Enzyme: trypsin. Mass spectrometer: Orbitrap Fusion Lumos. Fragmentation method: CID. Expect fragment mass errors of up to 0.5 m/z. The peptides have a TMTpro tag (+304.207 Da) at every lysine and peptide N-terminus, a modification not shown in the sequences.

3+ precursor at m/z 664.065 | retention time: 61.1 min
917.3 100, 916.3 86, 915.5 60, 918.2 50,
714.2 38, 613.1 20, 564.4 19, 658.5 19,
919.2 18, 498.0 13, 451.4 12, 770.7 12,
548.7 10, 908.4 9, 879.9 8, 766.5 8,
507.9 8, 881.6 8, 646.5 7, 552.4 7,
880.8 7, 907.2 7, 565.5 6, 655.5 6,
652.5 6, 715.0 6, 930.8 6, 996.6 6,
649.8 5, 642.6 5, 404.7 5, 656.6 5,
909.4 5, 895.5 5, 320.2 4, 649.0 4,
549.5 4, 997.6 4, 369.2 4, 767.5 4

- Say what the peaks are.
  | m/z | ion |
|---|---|
| 451.4 | y1 +K |
| 564.4 | y2 +L |
| 766.5 | y4 +SD |
| 895.5 | y5 +E |
| 996.6 | y6 +T |
| 498.0 | b3(2+) +KAW |
| 548.7 | b4(2+) +T |
| 613.1 | b5(2+) +E |
| 714.2 | b7(2+) +SD |
| 770.7 | b8(2+) +L |
| 658.5 | precursor-H2O(3+) |
| 565.5 | y2 isotope |
| 767.5 | y4 isotope |
| 997.6 | y6 isotope |

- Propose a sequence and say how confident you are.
  1. KAWTESDLK | very strong

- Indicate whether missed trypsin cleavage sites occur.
  1 skipped, after K1.

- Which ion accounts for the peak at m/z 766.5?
  The ion y4 accounts for m/z 766.5: the last 4 residues (SDLK), charge 1+.